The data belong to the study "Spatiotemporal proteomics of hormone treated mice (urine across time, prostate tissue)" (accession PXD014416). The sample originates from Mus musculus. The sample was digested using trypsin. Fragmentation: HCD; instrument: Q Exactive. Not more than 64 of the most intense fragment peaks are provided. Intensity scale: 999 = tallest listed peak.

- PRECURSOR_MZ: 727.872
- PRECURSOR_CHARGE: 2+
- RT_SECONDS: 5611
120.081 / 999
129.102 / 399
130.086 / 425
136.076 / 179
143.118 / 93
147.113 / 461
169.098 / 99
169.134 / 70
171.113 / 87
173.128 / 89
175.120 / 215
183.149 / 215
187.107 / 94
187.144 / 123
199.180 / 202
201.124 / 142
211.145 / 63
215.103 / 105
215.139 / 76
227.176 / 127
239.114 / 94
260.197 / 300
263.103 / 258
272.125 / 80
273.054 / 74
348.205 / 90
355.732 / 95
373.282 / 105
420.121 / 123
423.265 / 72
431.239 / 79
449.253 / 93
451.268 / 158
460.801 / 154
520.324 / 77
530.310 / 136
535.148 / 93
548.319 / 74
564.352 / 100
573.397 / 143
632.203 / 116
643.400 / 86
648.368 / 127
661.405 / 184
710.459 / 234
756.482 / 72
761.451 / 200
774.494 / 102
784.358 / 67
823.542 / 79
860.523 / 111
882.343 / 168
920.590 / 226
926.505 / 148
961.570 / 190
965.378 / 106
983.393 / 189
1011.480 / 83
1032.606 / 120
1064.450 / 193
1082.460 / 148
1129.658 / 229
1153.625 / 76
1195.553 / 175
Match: C[+39.9949]EFDPLHTVLLK - 0.75
Interpreted peaks: Imm-F (120.081) | y1-H2O (129.102) | y1-NH3 (130.086) | y1 (147.113) | TV-CO internal (173.128) | PL-CO internal (183.149) | LL-CO internal (199.180) | TV internal (201.124) | PL internal (211.145) | LL internal (227.176) | HT internal (239.114) | y2 (260.197) | FD internal (263.103) | b2 (273.054) | PLH internal (348.205) | y6++ (355.732) | y3 (373.282) | b3 (420.121) | PLHT internal (449.253) | LHTV internal (451.268) | y8++ (460.801) | b4 (535.148) | PLHTV internal (548.319) | y5 (573.397) | b5 (632.203) | PLHTVL internal (661.405) | y6 (710.459) | y7 (823.542) | b7 (882.343) | y8 (920.590) | b8-H2O (965.378) | b8 (983.393) | b9-H2O (1064.450) | b9 (1082.460) | b10 (1195.553)